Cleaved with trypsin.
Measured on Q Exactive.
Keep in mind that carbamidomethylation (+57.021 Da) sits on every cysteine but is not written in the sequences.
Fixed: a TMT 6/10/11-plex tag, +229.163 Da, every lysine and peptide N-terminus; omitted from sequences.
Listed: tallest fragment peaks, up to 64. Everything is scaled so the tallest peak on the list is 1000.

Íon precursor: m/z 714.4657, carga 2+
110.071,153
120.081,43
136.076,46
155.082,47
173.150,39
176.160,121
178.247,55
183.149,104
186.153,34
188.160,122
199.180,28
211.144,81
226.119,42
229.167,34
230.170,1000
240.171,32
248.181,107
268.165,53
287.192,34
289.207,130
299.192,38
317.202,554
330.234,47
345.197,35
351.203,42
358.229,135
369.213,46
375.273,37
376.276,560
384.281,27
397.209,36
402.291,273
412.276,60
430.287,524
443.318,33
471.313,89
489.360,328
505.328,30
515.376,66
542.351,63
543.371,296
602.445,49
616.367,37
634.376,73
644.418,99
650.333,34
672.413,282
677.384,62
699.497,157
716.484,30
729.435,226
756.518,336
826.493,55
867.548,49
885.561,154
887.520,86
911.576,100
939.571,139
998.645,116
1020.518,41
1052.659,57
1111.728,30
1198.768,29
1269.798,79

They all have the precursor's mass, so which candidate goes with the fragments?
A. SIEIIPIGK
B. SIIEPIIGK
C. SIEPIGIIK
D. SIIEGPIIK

Candidate D.

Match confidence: 99%
Peak assignments:
230.17,intact tag
376.28,y1
317.20,b1
430.29,b2
756.52,y5
489.36,y2
543.37,b3
672.41,b4
402.29,a2
729.44,b5
699.50,y4
885.56,y6
939.57,b7
289.21,a1
998.65,y7
183.15,PI-CO internal
911.58,a7
644.42,a4
211.14,PI internal
515.38,a3
412.28,b2-H2O
1052.66,b8
826.49,b6
268.17,GPI internal
602.45,y3
867.55,y6-H2O
155.08,GP internal
397.21,IEGP internal
1111.73,y8